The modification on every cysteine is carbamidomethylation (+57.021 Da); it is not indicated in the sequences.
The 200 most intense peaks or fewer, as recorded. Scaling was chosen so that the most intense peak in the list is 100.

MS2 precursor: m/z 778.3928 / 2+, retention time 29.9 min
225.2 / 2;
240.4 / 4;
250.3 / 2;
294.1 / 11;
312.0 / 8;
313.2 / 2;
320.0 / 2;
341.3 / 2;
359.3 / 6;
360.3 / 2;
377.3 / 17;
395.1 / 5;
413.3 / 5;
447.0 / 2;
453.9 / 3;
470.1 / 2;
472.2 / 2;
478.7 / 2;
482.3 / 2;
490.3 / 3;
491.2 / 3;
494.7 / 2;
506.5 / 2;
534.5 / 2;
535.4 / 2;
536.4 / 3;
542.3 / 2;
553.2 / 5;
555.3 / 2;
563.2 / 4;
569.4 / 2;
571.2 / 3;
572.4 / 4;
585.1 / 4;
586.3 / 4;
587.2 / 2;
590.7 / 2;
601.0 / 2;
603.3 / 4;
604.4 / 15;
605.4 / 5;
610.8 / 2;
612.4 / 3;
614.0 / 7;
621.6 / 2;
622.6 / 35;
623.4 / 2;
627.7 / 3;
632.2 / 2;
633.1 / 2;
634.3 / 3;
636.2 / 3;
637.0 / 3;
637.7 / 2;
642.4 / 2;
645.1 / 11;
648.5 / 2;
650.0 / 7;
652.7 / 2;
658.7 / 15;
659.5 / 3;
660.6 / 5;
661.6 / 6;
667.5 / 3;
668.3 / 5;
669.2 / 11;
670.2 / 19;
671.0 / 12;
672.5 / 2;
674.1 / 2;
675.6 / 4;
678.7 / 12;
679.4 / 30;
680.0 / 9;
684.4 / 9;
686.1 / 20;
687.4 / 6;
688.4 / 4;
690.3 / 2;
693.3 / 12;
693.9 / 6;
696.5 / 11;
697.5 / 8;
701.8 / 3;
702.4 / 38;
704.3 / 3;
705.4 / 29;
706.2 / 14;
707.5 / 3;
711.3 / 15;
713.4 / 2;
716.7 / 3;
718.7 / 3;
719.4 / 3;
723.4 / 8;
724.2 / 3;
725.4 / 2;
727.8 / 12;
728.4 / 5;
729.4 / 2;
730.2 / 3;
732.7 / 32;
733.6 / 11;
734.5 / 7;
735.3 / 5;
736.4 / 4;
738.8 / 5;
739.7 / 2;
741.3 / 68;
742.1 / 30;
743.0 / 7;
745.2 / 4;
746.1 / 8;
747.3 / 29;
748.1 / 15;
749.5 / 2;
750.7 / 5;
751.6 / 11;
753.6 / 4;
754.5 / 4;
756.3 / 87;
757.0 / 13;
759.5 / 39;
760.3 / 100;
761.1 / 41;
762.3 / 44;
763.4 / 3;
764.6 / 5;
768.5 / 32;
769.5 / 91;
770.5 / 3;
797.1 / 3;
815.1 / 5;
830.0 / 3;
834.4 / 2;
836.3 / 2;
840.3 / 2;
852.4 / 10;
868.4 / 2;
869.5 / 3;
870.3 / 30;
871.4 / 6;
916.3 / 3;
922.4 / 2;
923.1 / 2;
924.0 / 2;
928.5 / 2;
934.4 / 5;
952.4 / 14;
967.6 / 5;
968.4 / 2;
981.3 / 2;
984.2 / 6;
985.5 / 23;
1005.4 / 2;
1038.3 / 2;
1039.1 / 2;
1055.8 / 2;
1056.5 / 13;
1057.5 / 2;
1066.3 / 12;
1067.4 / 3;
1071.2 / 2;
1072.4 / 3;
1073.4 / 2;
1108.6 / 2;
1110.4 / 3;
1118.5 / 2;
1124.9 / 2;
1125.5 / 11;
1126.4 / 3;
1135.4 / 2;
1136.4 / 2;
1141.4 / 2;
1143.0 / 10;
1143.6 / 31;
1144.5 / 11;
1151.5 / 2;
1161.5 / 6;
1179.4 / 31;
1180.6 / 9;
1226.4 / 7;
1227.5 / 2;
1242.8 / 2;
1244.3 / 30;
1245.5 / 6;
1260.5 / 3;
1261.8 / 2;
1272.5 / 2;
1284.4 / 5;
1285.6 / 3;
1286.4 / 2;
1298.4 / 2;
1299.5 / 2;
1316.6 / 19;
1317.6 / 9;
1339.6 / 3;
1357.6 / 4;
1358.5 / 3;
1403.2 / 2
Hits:
1) TPLTSADEHNIHSK[Label:13C(6)]	99%
Modifications: a heavy SILAC label on K14
Formula: C59[13C]6H104N20O24
Monoisotopic mass: 1554.7734 Da
Mass error: -1.5 ppm
Intensity explained: 40%
Cleavages seen: 13 of 13
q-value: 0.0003
From protein: Centrosomal protein of 170 kDa (Cep170, Q6A065)
Residues: 1044-1057
Measured neutral mass: 1554.771 Da
Order not fixed by the main ion series: none
Fragment annotation: b3-H2O (294.1), b3 (312.0), y3 (377.3), b4-H2O (395.1), b4 (413.3), b5-H2O (482.3), y4 (490.3), b6-H2O (553.2), b6 (571.2), y5 (604.4), y5 iso1 (605.4), y11^2 (622.6), b12^2 (658.7), b7-H2O (668.3), y12^2 (679.4), b7 (686.1), b13^2 (702.4), y6-H2O (723.4), y6-H2O iso1 (724.2), y13^2 (727.8), y6 (741.3), p-H2O^2 (769.5), y7-H2O (852.4), y7 (870.3), y7 iso1 (871.4), b9-H2O (934.4), b9 (952.4), y8 (985.5), y9 (1056.5), y9 iso1 (1057.5), b10 (1066.3), b10 iso1 (1067.4), y10-H2O (1125.5), y10 (1143.6), y10 iso1 (1144.5), b11-H2O (1161.5), b11 (1179.4), b11 iso1 (1180.6), y11 (1244.3), y11 iso1 (1245.5), b12 (1316.6), b12 iso1 (1317.6), y12-H2O (1339.6), y12 (1357.6), y12 iso1 (1358.5)

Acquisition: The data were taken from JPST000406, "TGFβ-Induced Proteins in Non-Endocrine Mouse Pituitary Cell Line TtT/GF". The material is from Mus musculus. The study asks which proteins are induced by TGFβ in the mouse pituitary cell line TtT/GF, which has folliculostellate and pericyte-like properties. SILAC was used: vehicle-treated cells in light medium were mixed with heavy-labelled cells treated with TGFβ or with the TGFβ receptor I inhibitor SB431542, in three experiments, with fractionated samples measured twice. Conditions of this sample: strain: TtT/GF; material: cultured cells; silac mix: vehicle (light) and TGFβ (heavy); fraction: fraction 13. Digestion protease: trypsin. The instrument in this experiment was LTQ Orbitrap. Low-resolution MS/MS; allow 0.5 m/z on fragment masses.